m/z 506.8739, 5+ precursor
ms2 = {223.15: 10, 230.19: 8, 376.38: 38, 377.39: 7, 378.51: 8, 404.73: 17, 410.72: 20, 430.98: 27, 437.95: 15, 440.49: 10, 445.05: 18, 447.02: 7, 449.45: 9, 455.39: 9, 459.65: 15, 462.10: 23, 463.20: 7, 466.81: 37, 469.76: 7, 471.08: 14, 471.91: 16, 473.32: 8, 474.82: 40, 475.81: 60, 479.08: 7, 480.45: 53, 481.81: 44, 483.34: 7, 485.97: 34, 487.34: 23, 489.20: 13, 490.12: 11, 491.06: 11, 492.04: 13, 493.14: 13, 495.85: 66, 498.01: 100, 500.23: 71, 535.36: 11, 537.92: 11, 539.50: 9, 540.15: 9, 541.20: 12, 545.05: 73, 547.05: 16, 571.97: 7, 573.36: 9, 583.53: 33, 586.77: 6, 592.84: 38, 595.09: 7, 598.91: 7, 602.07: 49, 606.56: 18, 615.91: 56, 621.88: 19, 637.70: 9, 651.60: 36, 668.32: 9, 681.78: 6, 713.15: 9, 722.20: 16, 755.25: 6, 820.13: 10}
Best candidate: (+229.16)-RTSSAQVEGGVHSLHSYEK(+229.16)
Confidence: 0.95
Mods: a TMT 6/10/11-plex tag on the N-terminus and a TMT 6/10/11-plex tag on K19; Formula: C103[13C]8H178N30[15N]2O35; Theoretical neutral mass: 2529.3341 Da; Precursor mass error: -0.4 ppm; Explained intensity: 33%; Bond coverage: 9 of 18; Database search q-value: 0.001; From protein: Inosine-5'-monophosphate dehydrogenase 2 (IMPDH2, P12268); Protein's organism: Homo sapiens
Peaks accounted for: [(376.38, "y1"), (377.39, "y1+i"), (430.98, "b6²⁺"), (447.02, "y5²⁺"), (480.45, "b7²⁺ or b12³⁺"), (481.81, "y11³⁺"), (487.34, "b2"), (545.05, "b8²⁺"), (547.05, "y7²⁺ or b14³⁺"), (573.36, "b9²⁺"), (592.84, "b15³⁺ or b10-H2O²⁺"), (602.07, "b10²⁺"), (651.60, "b11²⁺"), (668.32, "y3"), (722.20, "y11²⁺"), (820.13, "b14²⁺")]

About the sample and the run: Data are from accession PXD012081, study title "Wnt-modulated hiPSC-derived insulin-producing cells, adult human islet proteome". Organism of origin: Homo sapiens. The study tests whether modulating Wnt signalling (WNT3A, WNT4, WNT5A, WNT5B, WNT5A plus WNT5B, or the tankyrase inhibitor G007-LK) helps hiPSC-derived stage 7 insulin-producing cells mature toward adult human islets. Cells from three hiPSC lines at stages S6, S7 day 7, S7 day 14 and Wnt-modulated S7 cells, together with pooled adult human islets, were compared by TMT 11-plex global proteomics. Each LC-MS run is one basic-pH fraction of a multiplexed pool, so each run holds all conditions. Protease for the digest: trypsin. The peptide ions were fragmented by CID; the mass spectrometer was Orbitrap Fusion. Fragment masses are of low resolution, good to about 0.5 m/z.